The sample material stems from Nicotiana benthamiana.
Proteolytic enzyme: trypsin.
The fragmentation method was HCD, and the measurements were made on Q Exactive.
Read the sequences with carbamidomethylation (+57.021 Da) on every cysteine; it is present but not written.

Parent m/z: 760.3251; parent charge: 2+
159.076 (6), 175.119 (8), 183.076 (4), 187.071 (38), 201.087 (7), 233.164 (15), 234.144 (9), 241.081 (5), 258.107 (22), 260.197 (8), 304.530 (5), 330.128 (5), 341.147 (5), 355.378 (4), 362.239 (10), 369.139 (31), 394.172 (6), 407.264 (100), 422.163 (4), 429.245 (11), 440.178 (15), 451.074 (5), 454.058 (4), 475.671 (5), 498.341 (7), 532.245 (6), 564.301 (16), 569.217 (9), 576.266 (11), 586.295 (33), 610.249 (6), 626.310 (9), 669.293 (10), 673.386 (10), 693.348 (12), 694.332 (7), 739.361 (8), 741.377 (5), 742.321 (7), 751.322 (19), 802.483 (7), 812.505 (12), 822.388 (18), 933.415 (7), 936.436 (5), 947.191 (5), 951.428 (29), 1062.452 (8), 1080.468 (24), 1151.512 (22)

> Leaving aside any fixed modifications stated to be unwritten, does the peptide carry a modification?
Yes, as follows: cyclisation to pyroglutamate on the N-terminus.

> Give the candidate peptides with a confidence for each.
- (-17.03)-QAGEAEEEESDKSK: high

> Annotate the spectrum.
int GE-CO 159.076
b2+ 183.076
int GE 187.071
int EA 201.087
y2+ 234.144
int AGE 258.107
int EAE 330.128
a4+ 341.147
y3+ 362.239
b4+ 369.139
b5-H2O+ 422.163
b5+ 440.178
y5+ 564.301
b6+ 569.217
y10++ 576.266
y12++ 669.293
y6+ 693.348
precursor-H2O++ 751.322
y7+ 822.388
y8-H2O+ 933.415
y8+ 951.428
y9-H2O+ 1062.452
y9+ 1080.468
y10+ 1151.512

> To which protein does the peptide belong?
HMG1/2-like protein (LOC104240841, A0A1U7Y5H2, Nicotiana sylvestris), residues 108 to 121.

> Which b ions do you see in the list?
b2, b4, b5 and b6.